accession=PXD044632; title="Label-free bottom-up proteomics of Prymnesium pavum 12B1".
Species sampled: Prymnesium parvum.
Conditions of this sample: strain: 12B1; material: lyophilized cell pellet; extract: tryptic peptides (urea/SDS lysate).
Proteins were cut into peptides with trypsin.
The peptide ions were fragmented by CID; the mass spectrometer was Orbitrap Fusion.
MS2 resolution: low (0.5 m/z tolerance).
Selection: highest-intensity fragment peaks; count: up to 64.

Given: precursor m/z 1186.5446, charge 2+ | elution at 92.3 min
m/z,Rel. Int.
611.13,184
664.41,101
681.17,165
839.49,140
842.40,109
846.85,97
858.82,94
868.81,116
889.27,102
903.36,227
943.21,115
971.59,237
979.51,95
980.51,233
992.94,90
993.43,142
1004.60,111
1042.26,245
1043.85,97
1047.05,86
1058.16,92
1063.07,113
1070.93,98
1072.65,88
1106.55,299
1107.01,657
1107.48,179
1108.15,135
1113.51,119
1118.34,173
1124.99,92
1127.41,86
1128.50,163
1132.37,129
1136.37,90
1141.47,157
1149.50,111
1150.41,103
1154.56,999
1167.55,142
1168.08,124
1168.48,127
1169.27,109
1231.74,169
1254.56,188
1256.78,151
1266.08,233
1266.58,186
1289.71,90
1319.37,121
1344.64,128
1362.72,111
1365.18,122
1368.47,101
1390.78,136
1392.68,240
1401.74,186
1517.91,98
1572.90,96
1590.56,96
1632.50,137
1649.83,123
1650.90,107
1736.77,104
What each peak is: y8 at 903.36 | y9 +T at 1004.60 | y10 +N at 1118.34 | y11 +I at 1231.74 | y13 +AV at 1401.74 | y19^2 at 1058.16 | b9 at 971.59 | b10 +A at 1042.26 | b11 +V at 1141.47 | b12 +I at 1254.56 | b13 +N at 1368.47
Sequences that fit:
  C[+39.9949]GGSTQPYHAVINTPGAGWM[+15.9949]IR, long shot
  C[+39.9949]GGSTQPYHAVINTP[+15.9949]GAGWMIR, long shot
Measured neutral mass: 2371.075 Da